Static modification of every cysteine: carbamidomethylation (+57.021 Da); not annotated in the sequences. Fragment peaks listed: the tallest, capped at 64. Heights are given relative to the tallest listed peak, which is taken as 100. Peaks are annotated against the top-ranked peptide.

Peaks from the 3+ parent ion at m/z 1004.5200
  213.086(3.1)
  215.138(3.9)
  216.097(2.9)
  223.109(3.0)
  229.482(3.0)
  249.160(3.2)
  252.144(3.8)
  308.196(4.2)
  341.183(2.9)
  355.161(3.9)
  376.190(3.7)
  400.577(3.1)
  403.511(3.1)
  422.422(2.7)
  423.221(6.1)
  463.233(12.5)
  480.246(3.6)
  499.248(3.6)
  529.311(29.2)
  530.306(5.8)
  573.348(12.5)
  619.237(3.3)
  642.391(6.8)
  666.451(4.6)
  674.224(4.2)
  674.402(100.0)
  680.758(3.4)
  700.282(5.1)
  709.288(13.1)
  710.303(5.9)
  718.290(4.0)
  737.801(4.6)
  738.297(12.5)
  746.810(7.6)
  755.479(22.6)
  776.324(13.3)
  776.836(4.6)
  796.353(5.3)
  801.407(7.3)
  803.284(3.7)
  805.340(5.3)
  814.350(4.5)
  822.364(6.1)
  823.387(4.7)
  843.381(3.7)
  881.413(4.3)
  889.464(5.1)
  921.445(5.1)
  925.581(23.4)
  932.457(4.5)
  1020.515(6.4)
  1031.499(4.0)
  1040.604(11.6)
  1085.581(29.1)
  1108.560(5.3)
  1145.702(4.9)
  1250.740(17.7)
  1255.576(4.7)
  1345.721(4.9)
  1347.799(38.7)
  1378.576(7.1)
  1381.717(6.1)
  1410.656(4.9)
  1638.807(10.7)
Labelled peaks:
529.311,y(5)
642.391,y(6) +L
755.479,y(7) +I
925.581,y(9) +GI
1040.604,y(10) +D
1250.740,y(12) +PL
1347.799,y(13) +P
674.402,y(13)^2+
463.233,b(3) +LYW
1378.576,b(11)
249.160,a(2)
308.196,int(PPL)
423.221,int(PPLD)
480.246,int(PPLDG)
Leading candidate: LYWINEDGEEELATPPLDGIILPGVTR with an M+1 precursor - strong
Chemical formula: C137H212N32O44
Calculated monoisotopic mass: 3009.5335 Da
Matched intensity: 50%
Bond coverage: 9 of 26
Protein: Branched-chain-amino-acid aminotransferase, cytosolic (BCAT1, P54687)
Position in protein: 265-291
Precursor neutral mass: 3010.538 Da (M+1 peak)
Residues whose order the peaks leave open: L1-W3, I4-E11, L12-T14, P16-L17, G19-I20, P23-R27

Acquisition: This one is from Homo sapiens. Conditions of this sample: material: cultured cells; medium: RPMI 1640 with 10% fetal calf serum. Spectra were acquired by HCD fragmentation.